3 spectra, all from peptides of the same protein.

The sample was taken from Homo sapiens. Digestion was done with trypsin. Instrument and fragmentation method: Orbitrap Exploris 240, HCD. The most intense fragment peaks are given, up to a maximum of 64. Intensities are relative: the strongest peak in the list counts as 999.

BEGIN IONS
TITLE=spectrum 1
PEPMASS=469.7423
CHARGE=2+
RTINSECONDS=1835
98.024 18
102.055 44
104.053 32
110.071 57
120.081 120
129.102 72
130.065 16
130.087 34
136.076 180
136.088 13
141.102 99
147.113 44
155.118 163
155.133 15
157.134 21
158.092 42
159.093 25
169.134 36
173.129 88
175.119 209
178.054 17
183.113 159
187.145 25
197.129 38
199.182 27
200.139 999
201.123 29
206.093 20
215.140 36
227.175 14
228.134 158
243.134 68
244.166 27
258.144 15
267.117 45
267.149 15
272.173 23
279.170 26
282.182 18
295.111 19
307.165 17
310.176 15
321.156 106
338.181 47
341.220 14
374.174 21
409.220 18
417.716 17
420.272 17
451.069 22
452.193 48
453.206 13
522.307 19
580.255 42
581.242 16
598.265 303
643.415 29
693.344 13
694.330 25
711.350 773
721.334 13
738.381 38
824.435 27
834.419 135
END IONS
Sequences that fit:
#1 NIIEMYR: confident
Ions assigned: imm(E) = 102.055; imm(M) = 104.053; imm(Y) = 136.076; y1-NH3 = 158.092; y1 = 175.119; II-CO internal = 199.182; a2 = 200.139; IE-CO internal = 215.140; II internal = 227.175; b2 = 228.134; IE internal = 243.134; MY-CO internal = 267.117; MY internal = 295.111; y2-NH3 = 321.156; y2 = 338.181; b3 = 341.220; IEM internal = 374.174; y3-NH3 = 452.193; y4-H2O = 580.255; y4-NH3 = 581.242; y4 = 598.265; y5-H2O = 693.344; y5-NH3 = 694.330; y5 = 711.350; y6 = 824.435

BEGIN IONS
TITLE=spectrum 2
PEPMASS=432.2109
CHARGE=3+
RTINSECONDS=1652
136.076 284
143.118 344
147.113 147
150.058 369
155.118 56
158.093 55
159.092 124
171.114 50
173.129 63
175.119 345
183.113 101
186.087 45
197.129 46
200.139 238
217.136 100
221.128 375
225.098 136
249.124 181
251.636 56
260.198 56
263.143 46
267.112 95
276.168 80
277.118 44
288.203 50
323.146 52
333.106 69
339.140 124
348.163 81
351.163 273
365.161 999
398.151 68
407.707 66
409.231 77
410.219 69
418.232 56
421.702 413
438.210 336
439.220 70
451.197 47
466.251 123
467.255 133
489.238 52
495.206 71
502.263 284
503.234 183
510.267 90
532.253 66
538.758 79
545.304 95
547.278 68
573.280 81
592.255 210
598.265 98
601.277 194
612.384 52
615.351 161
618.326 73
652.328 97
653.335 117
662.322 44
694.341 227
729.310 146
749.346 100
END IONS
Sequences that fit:
#1 HEMPPHIYAIS: confident
Ions assigned: imm(Y) = 136.076; b2 = 267.112; b6++ = 365.161; b3 = 398.151; b7++ = 421.702; b4 = 495.206; b8++ = 503.234; b9++ = 538.758; b5 = 592.255; b6 = 729.310

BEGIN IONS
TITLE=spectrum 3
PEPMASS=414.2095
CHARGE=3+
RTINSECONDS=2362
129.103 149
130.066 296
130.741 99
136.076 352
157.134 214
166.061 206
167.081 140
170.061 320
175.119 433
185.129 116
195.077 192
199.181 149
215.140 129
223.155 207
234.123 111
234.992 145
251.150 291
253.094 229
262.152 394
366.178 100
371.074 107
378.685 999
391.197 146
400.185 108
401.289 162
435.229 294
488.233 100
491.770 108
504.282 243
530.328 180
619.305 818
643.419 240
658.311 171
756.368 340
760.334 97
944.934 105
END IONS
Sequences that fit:
#1 EEILHDLESR: confident
Ions assigned: y1 = 175.119; LH-CO internal = 223.155; LH internal = 251.150; HD internal = 253.094; y2 = 262.152; LHD internal = 366.178; y6++ = 378.685; y3 = 391.197; y7++ = 435.229; y8++ = 491.770; y4 = 504.282; y5 = 619.305; y6 = 756.368

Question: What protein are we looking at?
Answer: Myosin-10 (MYH10, P35580).